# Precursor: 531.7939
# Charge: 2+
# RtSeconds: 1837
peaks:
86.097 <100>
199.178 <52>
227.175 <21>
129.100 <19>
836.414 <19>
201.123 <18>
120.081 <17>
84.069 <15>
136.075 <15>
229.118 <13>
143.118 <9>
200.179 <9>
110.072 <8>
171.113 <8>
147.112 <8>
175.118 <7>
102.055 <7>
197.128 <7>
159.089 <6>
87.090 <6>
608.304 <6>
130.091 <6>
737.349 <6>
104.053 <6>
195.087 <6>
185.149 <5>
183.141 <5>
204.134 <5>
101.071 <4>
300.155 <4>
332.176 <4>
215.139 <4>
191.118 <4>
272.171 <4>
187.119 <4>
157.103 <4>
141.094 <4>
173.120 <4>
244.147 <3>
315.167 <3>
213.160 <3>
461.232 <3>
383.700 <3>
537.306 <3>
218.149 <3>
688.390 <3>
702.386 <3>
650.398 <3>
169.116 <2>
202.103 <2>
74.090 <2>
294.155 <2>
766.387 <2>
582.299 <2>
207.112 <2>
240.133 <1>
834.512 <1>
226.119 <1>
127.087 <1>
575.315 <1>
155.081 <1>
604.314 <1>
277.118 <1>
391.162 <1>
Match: LIVEFENAK, 80% / LLVEFENAK, 15%
Neutral mass: 1061.573 Da
Peak assignments for the leading candidate:
86.10,Imm-L/I
102.06,Imm-E
120.08,Imm-F
147.11,y1
199.18,a2
200.18,a2 isotope
201.12,y2-NH3
213.16,IV internal
218.15,y2
227.18,b2
229.12,VE internal
277.12,EF internal
315.17,y3-NH3
391.16,FEN internal
461.23,y4
608.30,y5
737.35,y6
836.41,y7

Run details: Sample species: Musa AAB Group. The sample was digested using trypsin. Source instrument: Q Exactive.